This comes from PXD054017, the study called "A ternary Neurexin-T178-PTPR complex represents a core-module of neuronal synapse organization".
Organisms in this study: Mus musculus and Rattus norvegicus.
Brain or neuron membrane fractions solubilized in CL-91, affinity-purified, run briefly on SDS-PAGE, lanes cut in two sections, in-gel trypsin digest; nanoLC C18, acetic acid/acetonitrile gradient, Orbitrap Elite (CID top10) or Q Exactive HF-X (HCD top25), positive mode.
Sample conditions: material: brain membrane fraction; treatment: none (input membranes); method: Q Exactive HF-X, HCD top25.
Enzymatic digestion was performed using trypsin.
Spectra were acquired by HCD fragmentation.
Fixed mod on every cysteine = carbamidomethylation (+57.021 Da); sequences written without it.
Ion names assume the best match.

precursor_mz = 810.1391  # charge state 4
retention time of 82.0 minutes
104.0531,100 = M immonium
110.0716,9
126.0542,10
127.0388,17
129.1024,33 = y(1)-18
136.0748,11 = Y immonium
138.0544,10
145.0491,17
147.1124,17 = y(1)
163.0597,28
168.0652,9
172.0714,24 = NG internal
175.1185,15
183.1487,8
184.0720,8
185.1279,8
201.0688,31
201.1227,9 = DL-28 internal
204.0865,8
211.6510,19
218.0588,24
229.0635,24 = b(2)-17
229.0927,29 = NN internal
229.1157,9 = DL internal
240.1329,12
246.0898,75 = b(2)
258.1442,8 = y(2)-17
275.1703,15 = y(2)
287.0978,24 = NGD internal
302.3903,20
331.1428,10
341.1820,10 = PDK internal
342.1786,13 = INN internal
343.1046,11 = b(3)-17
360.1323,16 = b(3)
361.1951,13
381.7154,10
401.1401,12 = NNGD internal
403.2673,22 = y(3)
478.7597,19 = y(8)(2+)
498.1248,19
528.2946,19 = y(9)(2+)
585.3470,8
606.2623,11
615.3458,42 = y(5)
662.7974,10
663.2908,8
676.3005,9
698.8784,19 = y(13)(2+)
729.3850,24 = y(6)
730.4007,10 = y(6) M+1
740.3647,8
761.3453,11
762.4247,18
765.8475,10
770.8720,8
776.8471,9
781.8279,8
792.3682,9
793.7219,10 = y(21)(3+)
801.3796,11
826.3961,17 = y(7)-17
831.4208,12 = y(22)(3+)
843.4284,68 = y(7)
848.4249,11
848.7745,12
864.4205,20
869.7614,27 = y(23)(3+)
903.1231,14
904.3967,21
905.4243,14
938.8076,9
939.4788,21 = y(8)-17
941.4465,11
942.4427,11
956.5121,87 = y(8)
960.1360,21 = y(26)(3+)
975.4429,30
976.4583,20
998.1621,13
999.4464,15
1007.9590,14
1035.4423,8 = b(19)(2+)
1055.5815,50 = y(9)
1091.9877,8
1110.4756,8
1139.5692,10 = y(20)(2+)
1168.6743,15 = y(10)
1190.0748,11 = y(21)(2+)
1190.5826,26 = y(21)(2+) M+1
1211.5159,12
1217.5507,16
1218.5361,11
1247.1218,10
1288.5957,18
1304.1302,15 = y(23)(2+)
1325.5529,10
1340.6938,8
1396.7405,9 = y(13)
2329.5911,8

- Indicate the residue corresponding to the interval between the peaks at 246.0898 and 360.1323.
  The spacing of 114.0425 matches asparagine (N), whose residue mass is 114.0429.

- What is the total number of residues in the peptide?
  Residue count: 29.

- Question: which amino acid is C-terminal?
  Lysine, symbol K.

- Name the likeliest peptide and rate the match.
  {"MNNGDVDLTNDRYSM[Oxidation]VGGNLVINNPDKQK": "near certain"}

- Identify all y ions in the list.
  y1, y2, y3, y5, y6, y7, y8, y9, y10, y13, y20, y21, y22, y23 and y26.

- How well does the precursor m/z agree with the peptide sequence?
  The deviation from the calculated m/z of 810.1370 is +2.6 ppm.

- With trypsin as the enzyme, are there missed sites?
  Number missed: 2, directly after R12 and K27.